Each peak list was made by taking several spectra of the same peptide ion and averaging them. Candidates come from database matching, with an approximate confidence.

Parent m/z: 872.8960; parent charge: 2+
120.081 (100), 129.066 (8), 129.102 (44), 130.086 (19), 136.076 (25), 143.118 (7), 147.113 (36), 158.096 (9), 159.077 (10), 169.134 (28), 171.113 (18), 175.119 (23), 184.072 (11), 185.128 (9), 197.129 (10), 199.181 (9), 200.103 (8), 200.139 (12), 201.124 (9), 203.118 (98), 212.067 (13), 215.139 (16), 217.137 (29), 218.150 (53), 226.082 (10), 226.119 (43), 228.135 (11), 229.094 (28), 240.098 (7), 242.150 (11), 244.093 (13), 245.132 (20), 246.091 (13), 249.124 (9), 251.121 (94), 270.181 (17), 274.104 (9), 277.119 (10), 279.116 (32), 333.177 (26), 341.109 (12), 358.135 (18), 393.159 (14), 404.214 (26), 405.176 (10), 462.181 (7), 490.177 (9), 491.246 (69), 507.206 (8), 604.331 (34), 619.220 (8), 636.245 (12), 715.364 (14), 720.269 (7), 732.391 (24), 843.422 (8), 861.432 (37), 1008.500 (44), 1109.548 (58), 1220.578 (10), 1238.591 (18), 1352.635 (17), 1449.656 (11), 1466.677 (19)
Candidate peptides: {"FMNNETFEQLSADAK": "almost certain, 99%"}
Mods: none; Monoisotopic mass: 1743.7774 Da; Explained intensity: 70%; Species: Escherichia coli; Residues the ladder does not order: F1-M2
Ion assignments:
| m/z | ion |
|---|---|
| 120.081 | imm F |
| 251.121 | a(2) |
| 491.246 | y(5) |
| 1109.548 | y(10) |
| 218.150 | y(2) |
| 1008.500 | y(9) |
| 129.102 | y(1)-H2O |
| 861.432 | y(8) |
| 147.113 | y(1) |
| 604.331 | y(6) |
| 279.116 | b(2) |
| 229.094 | int NN |
| 404.214 | y(4) |
| 333.177 | y(3) |
| 732.391 | y(7) |
| 130.086 | y(1)-NH3 |
| 1466.677 | y(13) |
| 358.135 | int NNE |
| 1238.591 | y(11) |
| 1352.635 | y(12) |
| 393.159 | b(3) |
| 715.364 | y(7)-NH3 |
| 244.093 | int NE |
| 246.091 | int MN |
| 636.245 | b(5) |
| 200.139 | y(2)-H2O |
| 242.150 | int QL |
| 1449.656 | y(13)-NH3 |
| 159.077 | int SA |
| 226.082 | int NE-H2O |
| 277.119 | int FE |
| 405.176 | int FEQ |
| 1220.578 | y(11)-H2O |
| 274.104 | int SAD |
| 201.124 | y(2)-NH3 |
| 249.124 | int TF |
| 490.177 | b(4)-NH3 |
| 843.422 | y(8)-H2O |
| 619.220 | b(5)-NH3 |
| 507.206 | b(4) |
| 720.269 | b(6)-NH3 |

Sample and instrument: The sample originates from Escherichia coli. The peptide ions were fragmented by HCD.